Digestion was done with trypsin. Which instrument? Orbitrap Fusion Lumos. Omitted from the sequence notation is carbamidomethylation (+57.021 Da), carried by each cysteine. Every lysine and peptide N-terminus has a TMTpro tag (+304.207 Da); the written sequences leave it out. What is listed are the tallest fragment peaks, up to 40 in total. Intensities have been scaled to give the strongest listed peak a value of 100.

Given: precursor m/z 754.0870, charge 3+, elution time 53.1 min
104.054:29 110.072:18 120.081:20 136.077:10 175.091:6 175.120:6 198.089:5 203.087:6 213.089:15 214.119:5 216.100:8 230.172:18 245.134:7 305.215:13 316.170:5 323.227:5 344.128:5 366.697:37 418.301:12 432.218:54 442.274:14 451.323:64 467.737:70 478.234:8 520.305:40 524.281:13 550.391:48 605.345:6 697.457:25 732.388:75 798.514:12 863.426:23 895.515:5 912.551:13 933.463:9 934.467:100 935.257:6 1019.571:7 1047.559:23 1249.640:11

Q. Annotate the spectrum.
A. 104.054: imm. M, 120.081: imm. F, 175.091: internal MA-28, 198.089: internal NT-18, 203.087: internal MA, 213.089: internal PD, 214.119: internal VN, 216.100: internal NT, 245.134: internal IM, 305.215: tag ion, 316.170: internal MAI, 344.128: internal PDM, 451.323: y1, 520.305: b2, 550.391: y2, 697.457: y3, 732.388: b4, 798.514: y4, 863.426: b5, 895.515: y5-17, 912.551: y5, 934.467: b6, 1047.559: b7, 1249.640: b9

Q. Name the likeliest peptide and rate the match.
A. SQPDMAIMAVNTFVK (confidence 0.99)